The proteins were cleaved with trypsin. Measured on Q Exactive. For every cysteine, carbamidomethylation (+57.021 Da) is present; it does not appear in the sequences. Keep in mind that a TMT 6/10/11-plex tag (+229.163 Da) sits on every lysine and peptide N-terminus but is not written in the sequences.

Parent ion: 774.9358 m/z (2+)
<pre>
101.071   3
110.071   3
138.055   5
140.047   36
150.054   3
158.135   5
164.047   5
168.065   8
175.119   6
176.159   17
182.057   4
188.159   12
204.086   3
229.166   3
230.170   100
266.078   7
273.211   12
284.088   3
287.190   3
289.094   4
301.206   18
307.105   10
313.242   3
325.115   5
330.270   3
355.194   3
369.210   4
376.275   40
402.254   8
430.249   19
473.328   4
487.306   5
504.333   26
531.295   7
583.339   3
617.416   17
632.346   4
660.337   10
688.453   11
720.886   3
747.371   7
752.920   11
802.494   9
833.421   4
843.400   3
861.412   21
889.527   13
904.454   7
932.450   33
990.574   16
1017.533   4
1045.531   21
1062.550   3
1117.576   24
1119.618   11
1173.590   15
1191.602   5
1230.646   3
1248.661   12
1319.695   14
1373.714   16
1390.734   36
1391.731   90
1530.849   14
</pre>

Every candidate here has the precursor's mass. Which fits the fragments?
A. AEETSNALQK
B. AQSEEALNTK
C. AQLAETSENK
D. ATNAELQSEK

A, peptide AEETSNALQK. b and y ions matched: 17 for A, 4 for B, 4 for C and 5 for D.

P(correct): 0.99
Explained peaks: 376.28 [y1] | 504.33 [y2] | 617.42 [y3] | 688.45 [y4] | 802.49 [y5] | 889.53 [y6] | 990.57 [y7] | 1119.62 [y8] | 1248.66 [y9] | 301.21 [b1] | 430.25 [b2] | 660.34 [b4] | 747.37 [b5] | 861.41 [b6] | 932.45 [b7] | 1045.53 [b8] | 1173.59 [b9] | 487.31 [y2-NH3] | 1230.65 [y9-H2O] | 843.40 [b6-H2O] | 273.21 [a1] | 402.25 [a2] | 531.30 [a3] | 632.35 [a4] | 833.42 [a6] | 904.45 [a7] | 1017.53 [a8] | 101.07 [immonium Q] | 230.17 [whole tag]